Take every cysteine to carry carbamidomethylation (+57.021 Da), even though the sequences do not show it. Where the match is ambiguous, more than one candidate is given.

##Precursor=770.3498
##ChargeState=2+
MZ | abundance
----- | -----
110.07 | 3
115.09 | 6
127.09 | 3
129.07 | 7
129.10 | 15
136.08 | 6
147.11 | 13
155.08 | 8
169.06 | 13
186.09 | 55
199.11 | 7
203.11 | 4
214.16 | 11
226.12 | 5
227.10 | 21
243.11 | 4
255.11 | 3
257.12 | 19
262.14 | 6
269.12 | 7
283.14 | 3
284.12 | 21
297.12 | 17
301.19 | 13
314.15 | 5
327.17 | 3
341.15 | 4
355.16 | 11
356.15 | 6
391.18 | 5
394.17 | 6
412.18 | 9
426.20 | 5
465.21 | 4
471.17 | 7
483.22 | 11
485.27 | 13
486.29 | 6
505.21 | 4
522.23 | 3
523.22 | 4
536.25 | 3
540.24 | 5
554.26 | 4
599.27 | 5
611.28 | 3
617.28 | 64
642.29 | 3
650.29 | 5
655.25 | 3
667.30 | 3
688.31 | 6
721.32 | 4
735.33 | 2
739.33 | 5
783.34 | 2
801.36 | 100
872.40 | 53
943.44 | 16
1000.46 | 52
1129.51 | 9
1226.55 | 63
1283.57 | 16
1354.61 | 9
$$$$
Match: GQAGPEGAAP[Oxidation]APEEDK, 90%
Elemental formula: C63H98N18O27; Precursor error: +0.1 ppm; Share of listed intensity explained: 84%; Protein match: Hypoxia up-regulated protein 1 (Hyou1, Q9JKR6); Observed mass: 1538.685 Da; Order taken from the database: G1-Q2, P5-E6, P12-E13
Interpreted peaks:
mz,ion
147.11,y1
262.14,y2
391.18,y3
617.28,y5
688.31,y6
801.36,y7
872.40,y8
943.44,y9
1000.46,y10
1226.55,y12
1283.57,y13
642.29,y13++
1354.61,y14
186.09,b2
257.12,b3
314.15,b4
540.24,b6
739.33,b9
129.10,y1-H2O
599.27,y5-H2O
169.06,b2-NH3
297.12,b4-NH3
394.17,b5-NH3
522.23,b6-H2O
523.22,b6-NH3
650.29,b8-H2O
721.32,b9-H2O
127.09,internal-GP-CO
129.07,internal-AG
155.08,internal-GP
199.11,internal-PE-CO
226.12,internal-AGP
227.10,internal-PE
284.12,internal-GPE
327.17,internal-AAP[Oxidation]A
341.15,internal-GPEG
355.16,internal-AGPE
356.15,internal-PEE
426.20,internal-PEGAA
471.17,internal-PEED
655.25,internal-P[Oxidation]APEED

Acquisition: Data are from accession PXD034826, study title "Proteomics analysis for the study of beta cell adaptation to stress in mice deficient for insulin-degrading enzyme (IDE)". The sample is from Mus musculus. The sample: strain: NOD; material: pancreatic islets. Digestion protease: trypsin. Spectrometer: timsTOF. Processing: isotope clusters collapsed and converted to charge 1; other peaks left as measured.